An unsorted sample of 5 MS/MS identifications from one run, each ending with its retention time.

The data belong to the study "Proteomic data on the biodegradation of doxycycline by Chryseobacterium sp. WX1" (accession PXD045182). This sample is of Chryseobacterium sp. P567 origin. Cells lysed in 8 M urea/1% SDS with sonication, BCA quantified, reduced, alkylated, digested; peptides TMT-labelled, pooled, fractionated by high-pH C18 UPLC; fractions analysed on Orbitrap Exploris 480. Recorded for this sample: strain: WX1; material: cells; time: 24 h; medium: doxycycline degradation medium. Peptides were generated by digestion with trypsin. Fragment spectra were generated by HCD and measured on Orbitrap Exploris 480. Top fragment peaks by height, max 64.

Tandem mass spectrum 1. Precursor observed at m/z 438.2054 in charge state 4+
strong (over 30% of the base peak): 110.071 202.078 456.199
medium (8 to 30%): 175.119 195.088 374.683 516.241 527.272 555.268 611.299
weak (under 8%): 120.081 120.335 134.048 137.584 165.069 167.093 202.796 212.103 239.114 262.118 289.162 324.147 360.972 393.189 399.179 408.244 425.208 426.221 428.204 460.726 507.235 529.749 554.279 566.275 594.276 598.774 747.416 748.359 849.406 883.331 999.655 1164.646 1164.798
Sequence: HGFGGVM[+15.9949]QATHGQHNR
ID confidence: confident, 99%
Ion assignments: 110.071 -> immonium H, 456.199 -> b5, 611.299 -> y5, 555.268 -> b6, 527.272 -> a6, 374.683 -> y6^2, 516.241 -> y9-NH3^2, 195.088 -> b2, 175.119 -> y1, 425.208 -> y7^2, 748.359 -> y6, 426.221 -> y3, 460.726 -> y8^2, 594.276 -> y5-NH3, 428.204 -> a5, 239.114 -> internal TH, 289.162 -> y2, 849.406 -> y7, 324.147 -> b3-H2O, 120.081 -> immonium F, 399.179 -> b4, 554.279 -> y4, 167.093 -> a2, 262.118 -> internal GFG
RT: 7.0 min

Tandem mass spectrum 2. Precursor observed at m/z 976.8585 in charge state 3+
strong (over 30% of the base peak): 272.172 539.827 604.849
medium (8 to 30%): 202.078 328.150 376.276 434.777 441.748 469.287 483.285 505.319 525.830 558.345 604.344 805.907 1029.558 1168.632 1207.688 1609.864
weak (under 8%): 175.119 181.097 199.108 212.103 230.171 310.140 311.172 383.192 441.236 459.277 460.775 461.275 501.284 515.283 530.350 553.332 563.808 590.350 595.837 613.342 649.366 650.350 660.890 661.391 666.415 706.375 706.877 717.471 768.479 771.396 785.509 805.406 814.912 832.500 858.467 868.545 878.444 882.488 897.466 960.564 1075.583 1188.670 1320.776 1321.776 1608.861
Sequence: [+229.1629]-SVHLTDFPVADESLIDQDLVEK[+229.1629]
ID confidence: confident, 99%
Ion assignments: 376.276 -> y1, 505.319 -> y2, 441.748 -> b6^2, 1029.558 -> b7, 805.907 -> b13-H2O^2+i, 882.488 -> b6, 515.283 -> b7^2, 717.471 -> y4, 1075.583 -> y7, 230.171 -> intact tag, 706.877 -> b11^2+i, 613.342 -> b9^2, 805.406 -> b13-H2O^2, 563.808 -> b8^2, 553.332 -> b3, 1188.670 -> y8, 706.375 -> b11^2, 832.500 -> y5, 383.192 -> internal PVAD, 960.564 -> y6, 666.415 -> b4
RT: 41.2 min

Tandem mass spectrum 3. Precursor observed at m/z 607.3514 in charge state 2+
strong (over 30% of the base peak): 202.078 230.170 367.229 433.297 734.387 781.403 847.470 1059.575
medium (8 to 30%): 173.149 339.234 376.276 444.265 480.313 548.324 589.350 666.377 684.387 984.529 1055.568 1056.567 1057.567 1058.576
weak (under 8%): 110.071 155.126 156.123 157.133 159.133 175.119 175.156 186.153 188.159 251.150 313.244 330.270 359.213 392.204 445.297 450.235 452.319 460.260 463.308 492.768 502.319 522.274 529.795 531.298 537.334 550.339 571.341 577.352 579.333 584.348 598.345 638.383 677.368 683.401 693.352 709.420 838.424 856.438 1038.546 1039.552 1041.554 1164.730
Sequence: [+229.1629]-HLGEN[+0.9840]GK[+229.1629]
ID confidence: confident, 99%
Ion assignments: 433.297 -> y2, 230.170 -> intact tag, 367.229 -> b1, 781.403 -> b5, 734.387 -> y5, 847.470 -> y6, 548.324 -> y3, 480.313 -> b2, 666.377 -> b4, 339.234 -> a1, 376.276 -> y1, 537.334 -> b3, 598.345 -> precursor-H2O^2, 677.368 -> y4, 110.071 -> immonium H, 452.319 -> a2, 638.383 -> a4, 531.298 -> y3-NH3, 838.424 -> b6
RT: 14.3 min

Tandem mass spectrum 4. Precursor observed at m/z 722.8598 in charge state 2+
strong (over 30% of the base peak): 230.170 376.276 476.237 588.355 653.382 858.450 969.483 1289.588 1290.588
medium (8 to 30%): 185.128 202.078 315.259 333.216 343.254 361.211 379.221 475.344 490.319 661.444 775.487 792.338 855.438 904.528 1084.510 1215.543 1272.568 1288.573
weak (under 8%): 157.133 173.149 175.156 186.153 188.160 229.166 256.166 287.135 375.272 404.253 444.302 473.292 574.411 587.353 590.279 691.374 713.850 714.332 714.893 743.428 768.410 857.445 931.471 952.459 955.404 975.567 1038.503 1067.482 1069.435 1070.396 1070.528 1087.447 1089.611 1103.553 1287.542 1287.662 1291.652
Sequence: [+229.1629]-MN[+0.9840]NSDYNK[+229.1629]
ID confidence: confident, 99%
Ion assignments: 230.170 -> intact tag, 476.237 -> b2, 969.483 -> y6, 376.276 -> y1, 653.382 -> y3, 792.338 -> b5, 361.211 -> b1, 1084.510 -> y7, 333.216 -> a1, 490.319 -> y2, 855.438 -> y5, 590.279 -> b3, 713.850 -> precursor-H2O^2, 952.459 -> y6-NH3, 768.410 -> y4, 955.404 -> b6, 1067.482 -> y7-NH3, 473.292 -> y2-NH3
RT: 18.5 min

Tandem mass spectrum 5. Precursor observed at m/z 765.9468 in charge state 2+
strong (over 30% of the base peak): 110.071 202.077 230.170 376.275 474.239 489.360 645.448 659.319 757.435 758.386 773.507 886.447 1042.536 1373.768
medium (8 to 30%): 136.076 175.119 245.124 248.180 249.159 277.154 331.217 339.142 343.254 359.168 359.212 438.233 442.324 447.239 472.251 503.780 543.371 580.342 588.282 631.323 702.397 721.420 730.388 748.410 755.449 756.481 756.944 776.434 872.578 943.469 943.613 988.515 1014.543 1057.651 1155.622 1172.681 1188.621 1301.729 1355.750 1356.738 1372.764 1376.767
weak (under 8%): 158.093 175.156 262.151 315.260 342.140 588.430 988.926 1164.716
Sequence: [+229.1629]-EDNAVQGVIK[+229.1629]
ID confidence: confident, 99%
Ion assignments: 230.170 -> intact tag, 376.275 -> y1, 474.239 -> b2, 659.319 -> b4, 645.448 -> y4, 489.360 -> y2, 773.507 -> y5, 758.386 -> b5, 757.435 -> precursor-NH3^2, 1042.536 -> b8, 886.447 -> b6, 1057.651 -> y8, 588.282 -> b3, 1155.622 -> b9, 943.469 -> b7, 872.578 -> y6, 359.212 -> b1, 631.323 -> a4, 756.944 -> precursor-H2O^2, 331.217 -> a1, 730.388 -> a5, 756.481 -> y5-NH3, 1172.681 -> y9, 943.613 -> y7, 1014.543 -> a8, 588.430 -> y3
RT: 25.7 min